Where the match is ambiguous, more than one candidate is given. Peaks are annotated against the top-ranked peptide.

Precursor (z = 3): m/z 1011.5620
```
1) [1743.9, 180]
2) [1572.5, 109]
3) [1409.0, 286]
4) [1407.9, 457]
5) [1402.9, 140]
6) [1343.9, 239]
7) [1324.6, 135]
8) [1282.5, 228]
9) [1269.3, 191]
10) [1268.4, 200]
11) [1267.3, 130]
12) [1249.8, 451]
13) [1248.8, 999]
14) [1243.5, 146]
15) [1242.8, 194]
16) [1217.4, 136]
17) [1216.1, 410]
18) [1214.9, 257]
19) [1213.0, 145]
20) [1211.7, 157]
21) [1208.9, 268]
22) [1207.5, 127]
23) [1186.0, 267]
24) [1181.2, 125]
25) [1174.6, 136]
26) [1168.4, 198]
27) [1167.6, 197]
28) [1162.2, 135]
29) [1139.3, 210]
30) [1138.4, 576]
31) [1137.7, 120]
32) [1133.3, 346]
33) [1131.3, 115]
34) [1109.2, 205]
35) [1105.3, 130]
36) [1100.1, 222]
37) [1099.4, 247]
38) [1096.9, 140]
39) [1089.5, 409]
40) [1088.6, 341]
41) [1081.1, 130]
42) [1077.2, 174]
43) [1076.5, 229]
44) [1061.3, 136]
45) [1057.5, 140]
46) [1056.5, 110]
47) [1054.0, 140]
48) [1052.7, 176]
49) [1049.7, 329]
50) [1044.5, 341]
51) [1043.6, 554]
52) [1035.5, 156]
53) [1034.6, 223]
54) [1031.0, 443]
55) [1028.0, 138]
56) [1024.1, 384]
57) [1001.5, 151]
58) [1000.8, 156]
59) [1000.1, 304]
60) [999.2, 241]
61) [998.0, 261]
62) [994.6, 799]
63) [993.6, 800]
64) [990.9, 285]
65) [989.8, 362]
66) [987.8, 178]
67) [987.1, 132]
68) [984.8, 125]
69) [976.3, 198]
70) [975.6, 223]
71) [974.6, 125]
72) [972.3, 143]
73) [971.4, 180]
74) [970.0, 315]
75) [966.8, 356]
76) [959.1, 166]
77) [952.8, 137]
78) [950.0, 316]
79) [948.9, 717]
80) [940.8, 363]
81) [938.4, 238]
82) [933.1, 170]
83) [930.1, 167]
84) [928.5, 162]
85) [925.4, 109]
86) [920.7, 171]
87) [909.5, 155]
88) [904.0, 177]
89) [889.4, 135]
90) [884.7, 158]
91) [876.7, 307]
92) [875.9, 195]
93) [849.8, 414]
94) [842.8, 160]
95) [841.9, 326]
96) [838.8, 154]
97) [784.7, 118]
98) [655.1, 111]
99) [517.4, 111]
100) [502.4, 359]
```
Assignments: y4+ 502.4; y7+ 841.9; y7+ 13C 842.8; b8+ 849.8; y17++ or b18-H2O++ 938.4; y8+ 940.8; b9+ 948.9; b9+ 13C 950.0; b10-H2O+ 1028.0; b21++ 1096.9; b12-NH3+ 1213.0; b13+ 1343.9
Interpretation: VPSKPQVLVPIANGSEEM(+15.99)EAVIIIDVLR
Probability correct: 90%
Other contenders: -
Mods: oxidation on M18
Elemental formula: C135H230N34O42S
Cleavages seen: 6 of 27
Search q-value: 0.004
Neutral mass: 3031.664 Da
Order taken from the database: V1-L8, P10-N13, G14-A20, D25-R28

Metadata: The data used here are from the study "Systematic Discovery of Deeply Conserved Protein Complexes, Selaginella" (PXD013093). This sample is of Selaginella moellendorffii origin. The sample: run type: fraction series; material: green tissue; extract: native protein extract, size exclusion chromatography; fraction: SEC fraction 40. The peptides come from proteins digested with trypsin. Instrument of acquisition: Orbitrap Fusion Lumos. Fragment m/z values are accurate only to about 0.5.